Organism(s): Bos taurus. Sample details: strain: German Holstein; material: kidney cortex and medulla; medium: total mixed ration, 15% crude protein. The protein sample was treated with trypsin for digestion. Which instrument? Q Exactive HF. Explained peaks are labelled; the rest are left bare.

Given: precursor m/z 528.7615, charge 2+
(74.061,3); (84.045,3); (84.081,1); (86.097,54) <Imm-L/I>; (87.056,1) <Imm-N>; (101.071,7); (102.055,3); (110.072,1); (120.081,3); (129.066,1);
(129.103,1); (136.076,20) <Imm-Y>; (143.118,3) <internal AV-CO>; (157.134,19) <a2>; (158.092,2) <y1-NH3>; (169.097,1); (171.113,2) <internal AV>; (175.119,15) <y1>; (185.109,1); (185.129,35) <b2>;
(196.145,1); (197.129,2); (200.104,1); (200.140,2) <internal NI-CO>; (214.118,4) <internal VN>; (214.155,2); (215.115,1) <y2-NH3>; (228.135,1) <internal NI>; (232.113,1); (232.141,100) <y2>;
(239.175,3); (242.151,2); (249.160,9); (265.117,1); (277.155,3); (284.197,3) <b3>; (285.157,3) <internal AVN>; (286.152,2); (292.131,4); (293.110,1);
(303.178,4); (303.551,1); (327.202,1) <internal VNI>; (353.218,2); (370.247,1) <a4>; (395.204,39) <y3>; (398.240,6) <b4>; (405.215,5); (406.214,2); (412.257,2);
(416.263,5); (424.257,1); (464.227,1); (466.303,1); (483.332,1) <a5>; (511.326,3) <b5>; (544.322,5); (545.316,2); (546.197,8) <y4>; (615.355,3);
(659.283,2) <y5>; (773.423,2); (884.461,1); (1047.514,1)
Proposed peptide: IAVNIC(triox)YGR
Conf.: 90%
PTMs: trioxidation on C6 | Calculated mass: 1055.5070 Da | Intensity explained: 77% | Cleavages seen: 7 of 8 | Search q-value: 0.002 | Protein: Beta-ureidopropionase 1 (UPB1, A0A3Q1MFR9) | Residues: 228-236 | Organism: Bos taurus | Neutral mass: 1055.508 Da